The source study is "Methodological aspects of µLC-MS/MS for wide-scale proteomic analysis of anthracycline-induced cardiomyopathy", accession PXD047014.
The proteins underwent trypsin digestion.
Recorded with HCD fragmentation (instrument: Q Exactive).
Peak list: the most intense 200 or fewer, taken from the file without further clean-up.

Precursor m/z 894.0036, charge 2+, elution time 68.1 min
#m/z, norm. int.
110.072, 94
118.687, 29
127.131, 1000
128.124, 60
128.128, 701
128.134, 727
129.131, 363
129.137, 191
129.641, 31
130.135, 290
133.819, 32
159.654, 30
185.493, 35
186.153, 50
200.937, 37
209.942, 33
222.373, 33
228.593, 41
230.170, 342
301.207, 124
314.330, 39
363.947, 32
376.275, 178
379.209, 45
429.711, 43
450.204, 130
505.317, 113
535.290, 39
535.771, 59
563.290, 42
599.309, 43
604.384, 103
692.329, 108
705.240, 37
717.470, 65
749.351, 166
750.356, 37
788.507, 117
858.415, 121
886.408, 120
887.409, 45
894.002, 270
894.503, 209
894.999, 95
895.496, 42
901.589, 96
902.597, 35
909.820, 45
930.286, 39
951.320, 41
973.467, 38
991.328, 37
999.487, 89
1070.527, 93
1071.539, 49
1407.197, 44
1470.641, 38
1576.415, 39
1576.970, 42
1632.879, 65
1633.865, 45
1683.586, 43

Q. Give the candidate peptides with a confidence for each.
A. (+229.16)-AC(+45.99)LEGHLAIVEK(+229.16) - confident, 99%

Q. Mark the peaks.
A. 110.072 imm H, 127.131 tag reporter, 128.124 tag reporter, 128.128 tag reporter, 128.134 tag reporter, 129.131 tag reporter, 129.137 tag reporter, 130.135 tag reporter, 230.170 intact tag, 301.207 b1, 376.275 y1, 379.209 internal GHLA, 450.204 b2, 505.317 y2, 535.290 a3, 535.771 b8++, 563.290 b3, 604.384 y3, 692.329 b4, 717.470 y4, 749.351 b5, 750.356 b5 M+1, 788.507 y5, 858.415 a6, 886.408 b6, 887.409 b6 M+1, 894.002 precursor++, 894.503 precursor++ M+1, 894.999 precursor++ M+2, 895.496 precursor++ M+3, 901.589 y6, 902.597 y6 M+1, 999.487 b7, 1070.527 b8, 1071.539 b8 M+1

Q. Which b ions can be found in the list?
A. b1, b2, b3, b4, b5, b6, b7 and b8.

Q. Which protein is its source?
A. Ankyrin repeat domain-containing protein 1 (ANKRD1, Q9TU71), residues 160 to 171.

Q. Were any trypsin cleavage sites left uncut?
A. None were missed.

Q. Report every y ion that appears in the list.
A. y1, y2, y3, y4, y5 and y6.